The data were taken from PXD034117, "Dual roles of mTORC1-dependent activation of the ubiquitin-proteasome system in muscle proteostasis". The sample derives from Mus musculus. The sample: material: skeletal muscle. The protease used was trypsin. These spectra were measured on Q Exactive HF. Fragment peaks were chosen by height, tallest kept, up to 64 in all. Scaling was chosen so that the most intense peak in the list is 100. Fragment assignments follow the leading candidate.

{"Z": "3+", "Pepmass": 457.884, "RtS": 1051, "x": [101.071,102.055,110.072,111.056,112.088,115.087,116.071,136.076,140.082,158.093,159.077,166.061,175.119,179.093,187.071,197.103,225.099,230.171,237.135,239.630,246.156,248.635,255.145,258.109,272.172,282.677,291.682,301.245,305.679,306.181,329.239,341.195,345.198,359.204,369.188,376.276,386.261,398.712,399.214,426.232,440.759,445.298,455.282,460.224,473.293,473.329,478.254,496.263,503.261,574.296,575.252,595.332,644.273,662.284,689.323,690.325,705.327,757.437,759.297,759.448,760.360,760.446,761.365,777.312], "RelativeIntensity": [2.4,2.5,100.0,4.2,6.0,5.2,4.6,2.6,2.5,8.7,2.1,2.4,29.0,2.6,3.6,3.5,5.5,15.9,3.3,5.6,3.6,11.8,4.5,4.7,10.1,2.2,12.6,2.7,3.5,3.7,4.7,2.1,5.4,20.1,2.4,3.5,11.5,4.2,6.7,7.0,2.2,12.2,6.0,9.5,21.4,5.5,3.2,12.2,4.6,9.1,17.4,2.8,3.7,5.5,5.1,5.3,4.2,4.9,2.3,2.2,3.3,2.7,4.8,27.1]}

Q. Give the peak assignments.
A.
  175.119 y1+
  272.172 y2+
  359.204 y3+
  496.263 y4+
  248.635 y4++
  595.332 y5+
  345.198 b1+
  460.224 b2+
  575.252 b3+
  662.284 b4+
  777.312 b5+
  158.093 y1-NH3+
  255.145 y2-NH3+
  341.195 y3-H2O+
  478.254 y4-H2O+
  239.630 y4-H2O++
  644.273 b4-H2O+
  759.297 b5-H2O+
  197.103 int. HS-CO
  225.099 int. HS
  237.135 int. VH
  110.072 immonium H
  112.088 immonium R-NH3
  230.171 whole tag

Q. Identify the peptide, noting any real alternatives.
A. [+229.1629]-DDDSDVHSPR (confident)
Probable second peptide in the scan: [+229.1629]-VGSHADAAQER, charge 3, m/z 457.24; its peaks: b2+ 386.261, b3+ 473.293, y4+ 503.261, y5+ 574.296, y6+ 689.323, y7+ 760.360